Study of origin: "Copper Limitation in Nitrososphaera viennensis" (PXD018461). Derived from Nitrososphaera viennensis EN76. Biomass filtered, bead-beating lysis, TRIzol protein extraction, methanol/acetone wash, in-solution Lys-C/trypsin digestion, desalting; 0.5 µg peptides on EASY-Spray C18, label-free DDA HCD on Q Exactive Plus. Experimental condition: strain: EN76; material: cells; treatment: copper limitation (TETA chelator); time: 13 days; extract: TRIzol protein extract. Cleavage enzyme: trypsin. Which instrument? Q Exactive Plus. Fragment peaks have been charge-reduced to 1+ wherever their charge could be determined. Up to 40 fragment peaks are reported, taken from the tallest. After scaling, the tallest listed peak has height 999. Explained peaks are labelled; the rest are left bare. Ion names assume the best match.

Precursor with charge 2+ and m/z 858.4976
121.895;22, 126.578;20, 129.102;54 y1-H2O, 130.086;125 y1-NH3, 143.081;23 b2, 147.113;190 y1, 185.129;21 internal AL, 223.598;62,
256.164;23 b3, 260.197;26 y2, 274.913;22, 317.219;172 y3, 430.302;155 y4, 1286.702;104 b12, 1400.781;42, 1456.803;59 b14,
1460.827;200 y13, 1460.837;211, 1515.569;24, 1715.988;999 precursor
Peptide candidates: {"AALPAFDRIMSILGLK": "90%"}
Chemical formula: C79H134N20O20S
Calculated monoisotopic mass: 1714.9804 Da
Precursor error: +0.1 ppm
Matched intensity: 84%
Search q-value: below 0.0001
From protein: Cysteine--tRNA ligase (cysS-2, A0A060HM12)
Position in protein: 368-383
Species: Nitrososphaera viennensis
Observed mass: 1714.981 Da